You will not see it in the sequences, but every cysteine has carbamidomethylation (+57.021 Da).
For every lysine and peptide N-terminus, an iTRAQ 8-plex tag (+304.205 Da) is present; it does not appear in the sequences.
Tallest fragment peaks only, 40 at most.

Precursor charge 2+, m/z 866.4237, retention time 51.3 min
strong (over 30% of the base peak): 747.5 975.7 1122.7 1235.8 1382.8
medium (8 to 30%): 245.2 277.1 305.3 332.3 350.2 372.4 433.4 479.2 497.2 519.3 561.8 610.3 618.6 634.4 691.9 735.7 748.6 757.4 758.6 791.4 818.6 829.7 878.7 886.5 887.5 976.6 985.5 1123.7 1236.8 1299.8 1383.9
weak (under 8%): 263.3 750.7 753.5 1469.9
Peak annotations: 245.2 (y2-H2O), 263.3 (y2), 332.3 (y3-H2O), 350.2 (y3), 433.4 (b1), 479.2 (y4-H2O), 497.2 (y4), 610.3 (y5), 634.4 (b3), 747.5 (b4), 748.6 (b4 isotope), 757.4 (y6), 758.6 (y6 isotope), 818.6 (a5), 829.7 (b5-NH3), 886.5 (y7), 887.5 (y7 isotope), 975.7 (b6), 976.6 (b6 isotope), 985.5 (y8), 1122.7 (b7), 1123.7 (b7 isotope), 1235.8 (b8), 1236.8 (b8 isotope), 1299.8 (y11), 1382.8 (b9), 1383.9 (b9 isotope), 1469.9 (b10)
Best hit: QSNLVEM(+15.99)IFSED
Confidence: 0.99
Next best: none in contention
PTMs: oxidation on M7
Error: -0.6 ppm
Intensity explained: 82%
Protein match: Thioredoxin domain-containing protein 17 (Txndc17, B0K010)
Observed mass: 1730.833 Da
Stretches of unproven order: S2-N3, E11-D12

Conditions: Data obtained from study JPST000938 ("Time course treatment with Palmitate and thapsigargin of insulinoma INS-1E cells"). The sample comes from Rattus rattus. The peptides result from digestion with trypsin. The fragmentation method was CID, and the measurements were made on LTQ Orbitrap Velos. Expect fragment mass errors of up to 0.5 m/z.